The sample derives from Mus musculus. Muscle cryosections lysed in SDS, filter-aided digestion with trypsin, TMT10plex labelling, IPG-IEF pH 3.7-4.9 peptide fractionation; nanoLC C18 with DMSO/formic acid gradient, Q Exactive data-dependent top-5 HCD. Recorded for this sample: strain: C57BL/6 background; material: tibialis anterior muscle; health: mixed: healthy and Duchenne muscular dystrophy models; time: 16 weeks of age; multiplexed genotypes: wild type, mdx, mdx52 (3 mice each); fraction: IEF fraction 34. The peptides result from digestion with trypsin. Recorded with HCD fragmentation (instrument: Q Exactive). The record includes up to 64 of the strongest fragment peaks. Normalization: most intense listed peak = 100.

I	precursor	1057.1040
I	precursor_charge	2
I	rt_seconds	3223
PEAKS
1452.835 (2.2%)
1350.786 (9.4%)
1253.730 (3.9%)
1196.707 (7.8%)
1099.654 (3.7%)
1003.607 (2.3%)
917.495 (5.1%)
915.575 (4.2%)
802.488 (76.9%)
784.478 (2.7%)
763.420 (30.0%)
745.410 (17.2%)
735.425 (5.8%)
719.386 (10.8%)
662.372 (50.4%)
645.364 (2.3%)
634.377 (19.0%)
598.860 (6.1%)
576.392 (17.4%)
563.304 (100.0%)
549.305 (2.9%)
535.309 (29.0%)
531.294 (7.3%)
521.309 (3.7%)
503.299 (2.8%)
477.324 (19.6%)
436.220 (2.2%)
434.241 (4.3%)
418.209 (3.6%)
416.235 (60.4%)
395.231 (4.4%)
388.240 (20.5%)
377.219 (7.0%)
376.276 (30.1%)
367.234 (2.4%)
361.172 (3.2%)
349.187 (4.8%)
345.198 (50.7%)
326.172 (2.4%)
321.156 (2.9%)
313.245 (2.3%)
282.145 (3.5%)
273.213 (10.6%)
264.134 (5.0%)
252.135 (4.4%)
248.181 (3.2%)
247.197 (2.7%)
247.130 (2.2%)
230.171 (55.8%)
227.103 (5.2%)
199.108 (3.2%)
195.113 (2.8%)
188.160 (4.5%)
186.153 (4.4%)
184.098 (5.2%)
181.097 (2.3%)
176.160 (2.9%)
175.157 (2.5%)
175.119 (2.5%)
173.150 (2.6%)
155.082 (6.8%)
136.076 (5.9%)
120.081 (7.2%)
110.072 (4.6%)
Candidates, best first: {"[TMT6plex]-N[Deamidated]AFVTPGPPSIPEVTK[TMT6plex]": "99%"}
Error: +2.9 ppm | Explained intensity: 86% | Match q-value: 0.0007 | Source protein: Titin (Ttn, A2ASS6)
Fragment ions: b3 at 563.304 | y5 at 802.488 | b2 at 416.235 | cleaved tag at 230.171 | b1 at 345.198 | b4 at 662.372 | y1 at 376.276 | b5 at 763.420 | a3 at 535.309 | a2 at 388.240 | y2 at 477.324 | a4 at 634.377 | y3 at 576.392 | b5-H2O at 745.410 | y11 at 1350.786 | y9 at 1196.707 | Imm-F at 120.081 | int. PG at 155.082 | y9++ at 598.860 | a5 at 735.425 | int. PE at 227.103 | b7 at 917.495 | int. PPS-H2O at 264.134 | int. PGPP at 349.187 | int. PGP at 252.135 | int. PPSI at 395.231 | y6 at 915.575 | y10 at 1253.730 | y8 at 1099.654 | int. PPS at 282.145 | int. TP at 199.108 | int. PGPPSI at 549.305 | int. PP at 195.113 | y5-H2O at 784.478 | int. PEV at 326.172 | int. TP-H2O at 181.097 | int. PGPPS at 436.220